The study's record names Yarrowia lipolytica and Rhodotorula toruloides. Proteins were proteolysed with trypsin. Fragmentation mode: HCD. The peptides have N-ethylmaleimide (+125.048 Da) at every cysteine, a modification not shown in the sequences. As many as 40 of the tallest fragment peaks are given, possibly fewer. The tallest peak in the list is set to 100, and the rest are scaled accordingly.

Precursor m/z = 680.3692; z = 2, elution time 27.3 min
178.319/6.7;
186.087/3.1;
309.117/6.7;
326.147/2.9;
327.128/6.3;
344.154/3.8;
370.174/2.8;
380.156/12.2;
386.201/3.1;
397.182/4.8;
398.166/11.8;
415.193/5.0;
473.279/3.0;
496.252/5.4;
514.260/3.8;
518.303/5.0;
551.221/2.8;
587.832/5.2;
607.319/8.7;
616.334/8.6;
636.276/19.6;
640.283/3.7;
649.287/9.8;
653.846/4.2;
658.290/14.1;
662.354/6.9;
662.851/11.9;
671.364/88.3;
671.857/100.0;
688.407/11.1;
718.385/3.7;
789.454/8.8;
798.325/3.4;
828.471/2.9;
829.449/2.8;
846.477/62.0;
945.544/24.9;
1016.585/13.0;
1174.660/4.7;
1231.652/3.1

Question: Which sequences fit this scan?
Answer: QGGTAVGTGLNTRK
Conf.: 99%
Other candidates: none close

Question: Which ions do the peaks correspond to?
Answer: 186.087 b2 | 326.147 b4-H2O | 327.128 b4-NH3 | 344.154 b4 | 386.201 internal TGLN | 397.182 b5-H2O | 398.166 b5-NH3 | 415.193 b5 | 473.279 y9^2+ | 496.252 b6-H2O | 514.260 b6 | 518.303 y4 | 587.832 y12^2+ | 607.319 b13^2+ | 616.334 y13^2+ | 671.364 prec-H2O^2+ | 671.857 prec-NH3^2+ | 688.407 y6 | 789.454 y7 | 828.471 y8-H2O | 829.449 y8-NH3 | 846.477 y8 | 945.544 y9 | 1016.585 y10 | 1174.660 y12

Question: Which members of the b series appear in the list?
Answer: b2, b4, b5, b6 and b13.

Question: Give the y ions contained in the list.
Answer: y4, y6, y7, y8, y9, y10, y12 and y13.

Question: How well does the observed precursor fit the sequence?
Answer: The m/z should be 680.3706 in theory, so the error is -2.0 ppm.

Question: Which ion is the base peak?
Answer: m/z 671.857 = prec-NH3^2+; the whole peptide after loss of ammonia.